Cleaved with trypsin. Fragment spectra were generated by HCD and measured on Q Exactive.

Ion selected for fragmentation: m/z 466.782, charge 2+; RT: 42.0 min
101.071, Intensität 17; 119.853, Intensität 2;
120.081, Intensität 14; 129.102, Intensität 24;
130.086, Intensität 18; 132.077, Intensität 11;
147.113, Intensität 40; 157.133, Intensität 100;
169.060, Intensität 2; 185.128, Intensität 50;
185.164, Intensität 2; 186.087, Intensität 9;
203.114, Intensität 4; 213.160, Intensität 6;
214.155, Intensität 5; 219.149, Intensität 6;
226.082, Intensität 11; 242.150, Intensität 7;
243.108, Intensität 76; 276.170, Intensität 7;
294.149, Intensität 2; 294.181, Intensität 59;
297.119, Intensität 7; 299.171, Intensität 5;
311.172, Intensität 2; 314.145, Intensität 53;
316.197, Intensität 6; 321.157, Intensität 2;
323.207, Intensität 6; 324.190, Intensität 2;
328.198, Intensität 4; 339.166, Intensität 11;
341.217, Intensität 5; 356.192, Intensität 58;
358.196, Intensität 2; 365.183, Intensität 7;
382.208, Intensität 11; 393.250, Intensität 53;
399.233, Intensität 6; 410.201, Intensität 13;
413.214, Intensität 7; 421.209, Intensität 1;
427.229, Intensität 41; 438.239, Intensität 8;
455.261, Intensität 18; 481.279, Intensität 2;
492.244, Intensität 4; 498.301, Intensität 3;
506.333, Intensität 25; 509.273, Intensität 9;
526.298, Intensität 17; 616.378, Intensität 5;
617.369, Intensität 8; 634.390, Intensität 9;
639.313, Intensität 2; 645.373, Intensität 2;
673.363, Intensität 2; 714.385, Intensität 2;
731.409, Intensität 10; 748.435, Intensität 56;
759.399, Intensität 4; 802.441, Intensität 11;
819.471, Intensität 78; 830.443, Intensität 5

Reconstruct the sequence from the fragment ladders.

Precursor (2+) at m/z 466.782: neutral mass 931.549 Da.

We read the y series from the C-terminus, starting from water plus a proton (19.018):
y1 147.113: +128.095 = K
y2 294.181: +147.068 = F
y3 393.250: +99.069 = V
y4 506.333: +113.083 = L/I
y5 634.390: +128.057 = Q
y6 748.435: +114.045 = N
y7 819.471: +71.036 = A
Delta (MH+ - last y): 113.09 = L/I

b ladder, starting at 1.007 for a proton, read from the N-terminus:
b2 185.128: +184.121 = maybe A + L/I; order not shown
b3 299.171: +114.043 = N
b4 427.229: +128.058 = Q

With a calculated mass of 931.549 Da, IANQIVFK is the matched peptide. These steps cannot tell L from I.

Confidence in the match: firm
Matched peaks: imm. Q 101.071, imm. F 120.081, y1-H2O 129.102, y1-NH3 130.086, y1 147.113, a2 157.133, b2 185.128, internal-IV-CO 185.164, internal-AN 186.087, internal-IV 213.160, internal-QI-CO 214.155, internal-QI 242.150, internal-NQ 243.108, y2-H2O 276.170, y2 294.181, b3 299.171, internal-ANQ 314.145, internal-QIV 341.217, internal-NQI 356.192, y3 393.250, a4 399.233, b4-NH3 410.201, b4 427.229, internal-NQIV 455.261, y4 506.333, y5-NH3 617.369, y5 634.390, y6-NH3 731.409, y6 748.435, y7-NH3 802.441, y7 819.471